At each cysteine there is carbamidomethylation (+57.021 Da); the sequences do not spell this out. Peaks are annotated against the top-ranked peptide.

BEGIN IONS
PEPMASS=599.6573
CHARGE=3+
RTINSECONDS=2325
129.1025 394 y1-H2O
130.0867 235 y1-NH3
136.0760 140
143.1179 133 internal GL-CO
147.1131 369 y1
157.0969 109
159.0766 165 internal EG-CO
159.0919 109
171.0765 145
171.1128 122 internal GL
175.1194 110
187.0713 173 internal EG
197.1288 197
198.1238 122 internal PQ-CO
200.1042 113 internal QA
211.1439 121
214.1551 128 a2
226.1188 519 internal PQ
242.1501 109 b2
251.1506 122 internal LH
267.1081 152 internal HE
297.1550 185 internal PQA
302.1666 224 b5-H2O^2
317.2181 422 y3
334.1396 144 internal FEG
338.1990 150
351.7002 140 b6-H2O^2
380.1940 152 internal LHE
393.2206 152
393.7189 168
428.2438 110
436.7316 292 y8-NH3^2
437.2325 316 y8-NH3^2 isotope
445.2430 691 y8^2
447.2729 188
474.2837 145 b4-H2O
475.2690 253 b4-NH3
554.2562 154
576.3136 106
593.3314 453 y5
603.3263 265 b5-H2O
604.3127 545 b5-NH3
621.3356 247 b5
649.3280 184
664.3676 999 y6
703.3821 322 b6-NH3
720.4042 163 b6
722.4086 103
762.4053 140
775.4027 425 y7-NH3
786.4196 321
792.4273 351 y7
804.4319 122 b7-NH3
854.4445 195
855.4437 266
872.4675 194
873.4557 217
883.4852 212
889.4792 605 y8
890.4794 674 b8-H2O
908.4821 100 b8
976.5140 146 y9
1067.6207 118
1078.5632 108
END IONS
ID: QLLHEVTSPQAFEGLK (99%)
Modified residues: none | Chemical formula: C81H129N21O25 | Precursor error: +1.8 ppm | Neutral mass: 1795.950 Da | Order taken from the database: Q1-L2, L3-E5, F12-E13, G14-L15

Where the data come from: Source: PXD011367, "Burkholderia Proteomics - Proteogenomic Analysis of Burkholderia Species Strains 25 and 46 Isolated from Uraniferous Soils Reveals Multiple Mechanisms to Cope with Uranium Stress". Organism(s): Burkholderia sp. H5.7(2011). The sample: strain: SRS-46; genome: SAMN08567954; material: cells; treatment: untreated (no uranium); dose: 0 µM uranium; time: 1 day; medium: 4 M medium with 0.04% yeast extract. The proteins underwent trypsin digestion. Run on Q Exactive.